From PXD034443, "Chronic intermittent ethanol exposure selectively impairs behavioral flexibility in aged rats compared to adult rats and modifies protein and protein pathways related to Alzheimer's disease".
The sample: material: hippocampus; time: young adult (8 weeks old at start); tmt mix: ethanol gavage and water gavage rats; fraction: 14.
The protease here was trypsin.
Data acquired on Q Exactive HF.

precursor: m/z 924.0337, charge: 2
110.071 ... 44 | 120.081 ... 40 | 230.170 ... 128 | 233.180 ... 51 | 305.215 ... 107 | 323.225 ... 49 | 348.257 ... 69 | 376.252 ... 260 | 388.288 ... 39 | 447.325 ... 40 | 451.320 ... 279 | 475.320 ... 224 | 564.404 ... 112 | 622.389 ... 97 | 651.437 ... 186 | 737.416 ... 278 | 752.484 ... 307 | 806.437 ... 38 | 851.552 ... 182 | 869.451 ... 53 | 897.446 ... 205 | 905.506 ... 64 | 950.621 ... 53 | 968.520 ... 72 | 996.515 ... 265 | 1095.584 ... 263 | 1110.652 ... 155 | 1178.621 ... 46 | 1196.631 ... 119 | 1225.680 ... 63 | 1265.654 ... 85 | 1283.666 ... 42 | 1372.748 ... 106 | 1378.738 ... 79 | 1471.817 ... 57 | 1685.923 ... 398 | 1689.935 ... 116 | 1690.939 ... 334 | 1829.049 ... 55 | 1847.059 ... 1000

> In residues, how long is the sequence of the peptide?
Its length is 11 residues.

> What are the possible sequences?
[+304.2071]-AVFDC[+57.0215]VVTSLK[+304.2071]
Confidence in the match: very strong, 99%
Alternative assignments: none

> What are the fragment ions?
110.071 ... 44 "unknown" | 120.081 ... 40 "immonium F" | 230.170 ... 128 "unknown" | 233.180 ... 51 "unknown" | 305.215 ... 107 "cleaved tag" | 323.225 ... 49 "unknown" | 348.257 ... 69 "a1" | 376.252 ... 260 "b1" | 388.288 ... 39 "unknown" | 447.325 ... 40 "a2" | 451.320 ... 279 "y1" | 475.320 ... 224 "b2" | 564.404 ... 112 "y2" | 622.389 ... 97 "b3" | 651.437 ... 186 "y3" | 737.416 ... 278 "b4" | 752.484 ... 307 "y4" | 806.437 ... 38 "unknown" | 851.552 ... 182 "y5" | 869.451 ... 53 "a5" | 897.446 ... 205 "b5" | 905.506 ... 64 "unknown" | 950.621 ... 53 "y6" | 968.520 ... 72 "a6" | 996.515 ... 265 "b6" | 1095.584 ... 263 "b7" | 1110.652 ... 155 "y7" | 1178.621 ... 46 "b8-H2O" | 1196.631 ... 119 "b8" | 1225.680 ... 63 "y8" | 1265.654 ... 85 "b9-H2O" | 1283.666 ... 42 "b9" | 1372.748 ... 106 "y9" | 1378.738 ... 79 "b10-H2O" | 1471.817 ... 57 "y10" | 1685.923 ... 398 "unknown" | 1689.935 ... 116 "unknown" | 1690.939 ... 334 "unknown" | 1829.049 ... 55 "unknown" | 1847.059 ... 1000 "parent"

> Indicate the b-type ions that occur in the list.
b1, b2, b3, b4, b5, b6, b7, b8 and b9.

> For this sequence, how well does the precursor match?
theoretical_mz=924.0333; error=+0.5 ppm.